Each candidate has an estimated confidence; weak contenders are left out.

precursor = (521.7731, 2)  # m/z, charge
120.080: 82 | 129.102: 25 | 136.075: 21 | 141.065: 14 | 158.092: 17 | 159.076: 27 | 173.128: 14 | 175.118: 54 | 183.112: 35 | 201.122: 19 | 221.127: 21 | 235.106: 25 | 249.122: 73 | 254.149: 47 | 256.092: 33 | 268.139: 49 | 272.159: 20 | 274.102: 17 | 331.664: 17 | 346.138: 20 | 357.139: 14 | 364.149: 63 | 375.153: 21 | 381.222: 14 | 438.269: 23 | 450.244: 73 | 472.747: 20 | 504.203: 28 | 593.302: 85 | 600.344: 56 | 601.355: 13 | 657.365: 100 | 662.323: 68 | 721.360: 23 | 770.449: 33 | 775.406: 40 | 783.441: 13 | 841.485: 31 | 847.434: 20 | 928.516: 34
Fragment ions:
- y1+ +R, 175.118
- y3+ +QF, 450.244
- y5+ +PD, 662.323
- y5++, 331.664
- y6+ +L, 775.406
- b2+ +(pyro)-QR, 268.139
- b3+ +L, 381.222
- b5+ +PD, 593.302
- b6+ +Q, 721.360
- y1-NH3+, 158.092
- F immonium, 120.080
Proposed sequence: (pyro)-QRLPDQFR
Probability correct: 0.99
Mods: cyclisation to pyroglutamate on the N-terminus
Calculated monoisotopic mass: 1041.5356 Da
Error: -3.8 ppm
Matched intensity: 37%
Cleavages seen: 5 of 7
Protein match: peptidase Do (VC_0566, Q9KUF5)
Position in protein: 65-72
Protein's organism: Vibrio cholerae

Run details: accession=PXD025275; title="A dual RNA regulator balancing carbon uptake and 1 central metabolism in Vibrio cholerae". Species sampled: Vibrio cholerae O1 biovar El Tor str. N16961. Experimental condition: material: cell lysate immunoprecipitate; genotype: wild type with SPA-tagged vcdP over-expression plasmid; treatment: anti-FLAG pull-down; medium: LB; time: mid-log phase. Digestion protease: trypsin. MS/MS on Q Exactive Plus, fragmentation by HCD.